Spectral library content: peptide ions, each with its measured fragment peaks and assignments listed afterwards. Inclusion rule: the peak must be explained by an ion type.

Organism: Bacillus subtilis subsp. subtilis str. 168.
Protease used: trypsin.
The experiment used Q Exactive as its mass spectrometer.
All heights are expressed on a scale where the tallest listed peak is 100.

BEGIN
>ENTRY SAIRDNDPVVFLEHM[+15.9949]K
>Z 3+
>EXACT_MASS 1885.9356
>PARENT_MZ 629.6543
peak_mz    rel. int.  Ion
110.072    8          Imm-H
120.081    29         Imm-F
129.102    5          y1-H2O
130.087    3          y1-NH3
131.082    8          a2
159.077    5          b2
169.133    7          int(PV-CO)
197.128    6          int(PV)
215.139    2          int(LE-CO)
219.150    4          int(VF-CO)
230.150    2          y2-CH4SO
233.165    4          int(FL-CO)
243.136    2          int(LE)
247.144    3          int(VF)
261.159    4          int(FL)
267.111    3          int(EH)
294.150    9          y2
367.210    10         y3-CH4SO
431.208    14         y3
460.239    2          y7(2+)
496.249    4          y4-CH4SO
560.250    8          y4
609.335    6          y5-CH4SO
673.335    13         y5
754.346    5          b7-H2O
755.333    5          b7-NH3
772.360    100        b7
820.402    30         y6
855.477    22         y7-CH4SO
869.411    27         b8
919.477    11         y7
940.484    7          a9
968.480    27         b9
1039.553   3          a10
1067.551   8          b10
1214.621   2          b11
END
Assignment confidence: 98%

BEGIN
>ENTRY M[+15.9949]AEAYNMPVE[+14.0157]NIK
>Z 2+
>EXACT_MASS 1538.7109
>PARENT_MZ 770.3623
peak_mz    rel. int.  Ion
102.056    6          Imm-E
129.102    11         y1-H2O
130.086    8          y1-NH3
136.076    15         Imm-Y
147.113    17         y1
155.082    37         b2-CH4SO
191.085    56         a2
219.080    100        b2
260.196    10         y2
284.124    23         b3-CH4SO
340.189    7          int(PVE[+14.0157])
348.123    50         b3
355.161    8          b4-CH4SO
374.240    16         y3
419.158    16         b4
517.296    18         y4
567.311    12         int(PVE[+14.0157]NI)
713.421    32         y6
844.458    15         y7
958.492    20         y8
1121.562   20         y9
1192.602   25         y10
END
Assignment confidence: 90%